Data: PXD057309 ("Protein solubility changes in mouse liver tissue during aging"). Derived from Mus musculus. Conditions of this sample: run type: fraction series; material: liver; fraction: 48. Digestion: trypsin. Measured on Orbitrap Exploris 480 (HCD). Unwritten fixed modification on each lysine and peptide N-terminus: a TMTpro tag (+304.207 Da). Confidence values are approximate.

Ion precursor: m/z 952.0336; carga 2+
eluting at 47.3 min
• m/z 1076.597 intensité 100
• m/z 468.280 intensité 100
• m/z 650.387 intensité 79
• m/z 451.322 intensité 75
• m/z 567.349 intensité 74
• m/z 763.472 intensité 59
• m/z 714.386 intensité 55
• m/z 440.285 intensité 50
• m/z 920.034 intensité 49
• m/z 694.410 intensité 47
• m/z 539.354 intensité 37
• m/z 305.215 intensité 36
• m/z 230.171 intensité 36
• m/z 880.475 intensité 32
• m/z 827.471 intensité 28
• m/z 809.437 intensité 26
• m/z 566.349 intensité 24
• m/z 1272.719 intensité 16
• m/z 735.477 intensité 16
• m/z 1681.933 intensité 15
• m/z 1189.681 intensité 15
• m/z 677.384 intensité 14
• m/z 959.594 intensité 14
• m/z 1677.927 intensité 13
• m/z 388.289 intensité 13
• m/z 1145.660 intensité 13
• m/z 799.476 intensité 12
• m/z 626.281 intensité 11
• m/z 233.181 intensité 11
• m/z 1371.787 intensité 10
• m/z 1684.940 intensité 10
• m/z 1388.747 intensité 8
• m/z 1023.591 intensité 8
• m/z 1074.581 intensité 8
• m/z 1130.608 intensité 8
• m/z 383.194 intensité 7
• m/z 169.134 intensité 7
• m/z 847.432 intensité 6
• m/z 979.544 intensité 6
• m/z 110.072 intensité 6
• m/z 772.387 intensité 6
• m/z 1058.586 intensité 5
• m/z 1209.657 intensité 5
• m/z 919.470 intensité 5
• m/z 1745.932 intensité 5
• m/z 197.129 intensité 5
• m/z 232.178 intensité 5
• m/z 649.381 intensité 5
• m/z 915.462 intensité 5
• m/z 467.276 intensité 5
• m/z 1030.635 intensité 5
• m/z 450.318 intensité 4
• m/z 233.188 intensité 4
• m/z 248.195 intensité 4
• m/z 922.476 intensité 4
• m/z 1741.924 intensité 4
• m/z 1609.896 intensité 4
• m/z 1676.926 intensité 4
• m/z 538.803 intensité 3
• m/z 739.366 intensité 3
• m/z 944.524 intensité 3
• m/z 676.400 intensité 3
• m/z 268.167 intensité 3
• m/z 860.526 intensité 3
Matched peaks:
m/z 169.134: int PV-CO
m/z 197.129: int PV
m/z 268.167: int PVA
m/z 305.215: tag ion
m/z 383.194: int PVAD
m/z 440.285: a1
m/z 451.322: y1
m/z 468.280: b1
m/z 538.803: y7++
m/z 539.354: a2
m/z 566.349: y2
m/z 567.349: b2
m/z 626.281: int PVADQD
m/z 650.387: b3-CH4SO
m/z 676.400: y3-H2O
m/z 677.384: y3-NH3
m/z 694.410: y3
m/z 714.386: b3
m/z 763.472: b4-CH4SO
m/z 799.476: a4
m/z 809.437: y4
m/z 827.471: b4
m/z 860.526: b5-CH4SO
m/z 880.475: y5
m/z 920.034: parent-CH4SO++
m/z 959.594: b6-CH4SO
m/z 979.544: y6
m/z 1023.591: b6
m/z 1030.635: b7-CH4SO
m/z 1058.586: y7-H2O
m/z 1076.597: y7
m/z 1145.660: b8-CH4SO
m/z 1189.681: y8
m/z 1209.657: b8
m/z 1272.719: y9-CH4SO
m/z 1371.787: y10-CH4SO
m/z 1388.747: b10-CH4SO
Proposed peptide: YVM[+15.9949]LPVADQDK
Probability correct: 0.99
Molecular formula: C73[13C]14H141N15[15N]4O25S
Precursor error: +5.7 ppm
Share of listed intensity explained: 83%
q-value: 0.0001